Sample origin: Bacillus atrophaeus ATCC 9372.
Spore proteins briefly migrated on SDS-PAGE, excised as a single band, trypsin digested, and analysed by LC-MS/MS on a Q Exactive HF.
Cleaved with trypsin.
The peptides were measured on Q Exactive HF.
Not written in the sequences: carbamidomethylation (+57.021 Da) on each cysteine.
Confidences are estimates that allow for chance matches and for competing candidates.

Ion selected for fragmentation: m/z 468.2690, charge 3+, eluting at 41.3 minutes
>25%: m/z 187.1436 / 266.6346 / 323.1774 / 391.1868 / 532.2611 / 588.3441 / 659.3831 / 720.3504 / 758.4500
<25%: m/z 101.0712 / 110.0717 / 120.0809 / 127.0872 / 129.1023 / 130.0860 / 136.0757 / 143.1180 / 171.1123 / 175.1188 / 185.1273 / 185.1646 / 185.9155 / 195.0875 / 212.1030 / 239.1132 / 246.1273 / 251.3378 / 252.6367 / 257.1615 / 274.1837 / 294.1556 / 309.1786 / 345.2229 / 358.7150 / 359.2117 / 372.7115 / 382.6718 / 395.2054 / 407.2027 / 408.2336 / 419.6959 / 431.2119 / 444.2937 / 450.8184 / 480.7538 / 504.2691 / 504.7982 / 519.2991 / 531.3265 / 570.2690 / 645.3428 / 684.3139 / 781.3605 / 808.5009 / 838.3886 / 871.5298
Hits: {"THGVHLVAGSVAVR": "99%"}
Elemental formula: C61H103N21O17; Monoisotopic mass: 1401.7841 Da; Precursor mass error: +0.8 ppm; Matched intensity: 58%; Taxon: Bacillus atrophaeus; Order taken from the database: T1-H2, G3-V4
Annotated peaks: {"175.1188": "y1 +R", "274.1837": "y2 +V", "345.2229": "y3 +A", "444.2937": "y4 +V", "531.3265": "y5 +S", "588.3441": "y6 +G", "659.3831": "y7 +A", "758.4500": "y8 +V", "871.5298": "y9 +L", "504.7982": "y10(2+) +H", "239.1132": "b2 +TH", "395.2054": "b4 +GV", "532.2611": "b5 +H", "266.6346": "b5(2+)", "645.3428": "b6 +L", "323.1774": "b6(2+)", "372.7115": "b7(2+) +V", "408.2336": "b8(2+) +A", "257.1615": "y2-17", "504.2691": "a5", "143.1180": "internal VA-28", "171.1123": "internal VA", "195.0875": "internal HG", "294.1556": "internal HGV", "431.2119": "internal HGVH", "110.0717": "H immonium"}
Probable co-eluting peptide: VGPNYTMR (2+), giving y4 570.2690, y5 684.3139, y6 781.3605, y7 838.3886